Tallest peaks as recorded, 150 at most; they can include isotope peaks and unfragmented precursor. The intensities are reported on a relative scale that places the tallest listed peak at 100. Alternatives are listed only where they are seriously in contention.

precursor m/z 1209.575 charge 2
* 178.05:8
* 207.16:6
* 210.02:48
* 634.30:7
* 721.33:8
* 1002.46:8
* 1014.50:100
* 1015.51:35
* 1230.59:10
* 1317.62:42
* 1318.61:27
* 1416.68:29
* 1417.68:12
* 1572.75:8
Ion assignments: 634.30 [y6], 721.33 [y7 +S], 1014.50 [y10 +PPV], 1230.59 [y12 +SE], 1317.62 [y13 +S], 1416.68 [y14 +V], 1572.75 [y16 +GV], 1002.46 [b11], 1015.51 [y10 M+1], 1417.68 [y14 M+1]
Likeliest peptide: IGLSGSDESGVVSSEPPVSC(cam)QAGAK - very likely
Molecular formula: C99H164N28O40S
Measured neutral mass: 2417.135 Da

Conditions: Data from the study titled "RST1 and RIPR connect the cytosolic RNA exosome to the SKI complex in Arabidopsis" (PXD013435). Organism(s): Arabidopsis thaliana. The sample: strain: Col-0; material: flower buds. Protein digestion was performed with trypsin. Analysis was carried out on Q Exactive.